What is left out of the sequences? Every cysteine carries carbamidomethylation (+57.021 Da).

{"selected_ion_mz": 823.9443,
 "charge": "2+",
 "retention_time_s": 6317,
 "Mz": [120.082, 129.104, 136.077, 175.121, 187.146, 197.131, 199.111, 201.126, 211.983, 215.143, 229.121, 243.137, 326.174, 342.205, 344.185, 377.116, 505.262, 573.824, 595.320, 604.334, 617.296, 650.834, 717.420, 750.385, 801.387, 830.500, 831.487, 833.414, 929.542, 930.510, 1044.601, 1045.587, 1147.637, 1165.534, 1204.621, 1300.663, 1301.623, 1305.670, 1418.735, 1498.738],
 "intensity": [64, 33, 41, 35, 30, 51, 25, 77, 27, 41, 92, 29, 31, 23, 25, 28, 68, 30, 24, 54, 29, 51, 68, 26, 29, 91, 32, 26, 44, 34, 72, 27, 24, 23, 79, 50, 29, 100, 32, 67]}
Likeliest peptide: EVITCDVLLVCIGR, 99%
Calculated mass: 1645.8531 Da
Precursor error: +12.7 ppm
Share of listed intensity explained: 56%
From protein: Dihydrolipoyl dehydrogenase, mitochondrial (DLD, P09622)
Residues: 302-315
Organism: Homo sapiens
Order not fixed by the main ion series: E1-V2, C11-G13
Identified fragments:
* 175.121 = y1
* 187.146 = IT-CO internal
* 197.131 = IT-H2O internal
* 201.126 = a2
* 215.143 = IT internal
* 229.121 = b2
* 342.205 = b3
* 377.116 = TCD internal
* 505.262 = y4
* 604.334 = y5
* 717.420 = y6
* 830.500 = y7
* 929.542 = y8
* 1044.601 = y9
* 1204.621 = y10
* 1305.670 = y11
* 1418.735 = y12

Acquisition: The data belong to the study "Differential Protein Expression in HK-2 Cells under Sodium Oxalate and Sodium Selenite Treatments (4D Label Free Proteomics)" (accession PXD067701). Origin (species): Homo sapiens. Recorded for this sample: strain: HK-2; material: cells. The digesting enzyme was trypsin. Tandem mass spectra were obtained on Q Exactive by means of HCD fragmentation.